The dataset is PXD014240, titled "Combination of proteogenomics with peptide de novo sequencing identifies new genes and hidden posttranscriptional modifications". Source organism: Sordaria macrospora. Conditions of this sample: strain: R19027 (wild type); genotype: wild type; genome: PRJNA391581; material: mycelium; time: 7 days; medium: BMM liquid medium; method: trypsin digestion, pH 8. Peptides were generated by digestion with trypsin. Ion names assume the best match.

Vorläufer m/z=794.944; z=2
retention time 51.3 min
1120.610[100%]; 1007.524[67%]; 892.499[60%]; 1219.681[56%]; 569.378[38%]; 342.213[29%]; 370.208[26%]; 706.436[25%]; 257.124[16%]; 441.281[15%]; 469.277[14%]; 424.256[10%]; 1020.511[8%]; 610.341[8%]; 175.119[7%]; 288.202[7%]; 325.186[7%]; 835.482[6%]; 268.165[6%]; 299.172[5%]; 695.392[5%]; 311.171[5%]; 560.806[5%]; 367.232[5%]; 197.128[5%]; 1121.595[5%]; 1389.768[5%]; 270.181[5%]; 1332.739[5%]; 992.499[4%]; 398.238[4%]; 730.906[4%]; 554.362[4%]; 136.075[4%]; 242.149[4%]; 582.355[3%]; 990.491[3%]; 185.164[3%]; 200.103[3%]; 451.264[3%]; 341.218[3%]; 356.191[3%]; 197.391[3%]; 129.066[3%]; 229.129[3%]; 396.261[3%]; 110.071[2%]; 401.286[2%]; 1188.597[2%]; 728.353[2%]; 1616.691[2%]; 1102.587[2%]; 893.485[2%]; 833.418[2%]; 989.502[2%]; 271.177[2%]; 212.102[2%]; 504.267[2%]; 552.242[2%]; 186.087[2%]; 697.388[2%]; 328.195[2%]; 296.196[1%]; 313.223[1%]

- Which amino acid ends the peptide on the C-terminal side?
  Arginine, symbol R.

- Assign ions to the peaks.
  y1 (175.119), y2 (288.202), y3 (401.286), y5 (569.378), y6 (706.436), y7 (835.482), y8 (892.499), y9 (1007.524), y9++ (504.267), y10 (1120.610), y10++ (560.806), y11 (1219.681), y11++ (610.341), y13++ (695.392), y14++ (730.906), b2 (129.066), b3 (200.103), b4 (257.124), b5 (370.208), b6 (469.277), b7 (582.355), b8 (697.388), b11 (1020.511), b13 (1188.597), y2-NH3 (271.177), y9-NH3 (990.491), y10-H2O (1102.587), b6-H2O (451.264), a4 (229.129), a5 (342.213), a6 (441.281), a7 (554.362), AGL internal (242.149), GLV internal (270.181), AGLV internal (341.218), Imm-H (110.071)

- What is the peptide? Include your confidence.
  GAAGLVLDGEHPAILR
Est. probability: 0.99